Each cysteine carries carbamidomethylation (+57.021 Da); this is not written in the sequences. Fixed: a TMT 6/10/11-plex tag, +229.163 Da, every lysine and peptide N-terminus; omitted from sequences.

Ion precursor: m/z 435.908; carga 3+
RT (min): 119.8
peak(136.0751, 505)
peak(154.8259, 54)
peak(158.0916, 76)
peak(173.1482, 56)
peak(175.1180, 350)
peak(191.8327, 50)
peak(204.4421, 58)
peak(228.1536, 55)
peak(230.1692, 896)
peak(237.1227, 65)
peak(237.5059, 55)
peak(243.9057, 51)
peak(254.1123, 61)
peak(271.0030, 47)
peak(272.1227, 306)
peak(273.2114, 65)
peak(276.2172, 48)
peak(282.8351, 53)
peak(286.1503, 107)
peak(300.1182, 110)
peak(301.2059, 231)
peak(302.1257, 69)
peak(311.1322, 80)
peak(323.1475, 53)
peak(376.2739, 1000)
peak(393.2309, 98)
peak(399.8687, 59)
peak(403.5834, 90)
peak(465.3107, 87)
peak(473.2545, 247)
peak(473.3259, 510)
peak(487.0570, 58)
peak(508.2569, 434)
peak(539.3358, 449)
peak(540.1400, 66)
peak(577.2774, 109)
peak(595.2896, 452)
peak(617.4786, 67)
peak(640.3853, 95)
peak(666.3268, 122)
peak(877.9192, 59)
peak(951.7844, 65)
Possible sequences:
* YDSATYK	very high
Monoisotopic mass: 1304.7018 Da
Explained intensity: 55%
Backbone bonds with an ion: 6 of 6
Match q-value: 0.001
Protein match: Flagellar associated protein (CHLRE_02g081050v5, A0A2K3E0J7)
Position in protein: 262-268
Species: Chlamydomonas reinhardtii
Order not fixed by the main ion series: none
Fragment ions: 376.27 [y1+]; 230.17 [tag ion]; 136.08 [imm(Y)]; 595.29 [b3+]; 539.34 [y2+]; 508.26 [b2+]; 666.33 [b4+]; 577.28 [b3-H2O+]; 393.23 [b1+]; 640.39 [y3+]

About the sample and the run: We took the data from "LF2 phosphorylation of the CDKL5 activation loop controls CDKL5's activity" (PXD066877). The sample material stems from Chlamydomonas reinhardtii. Sample details: method: TMT 6-plex, Q Exactive Plus. Enzyme: trypsin. Precursors were fragmented using HCD.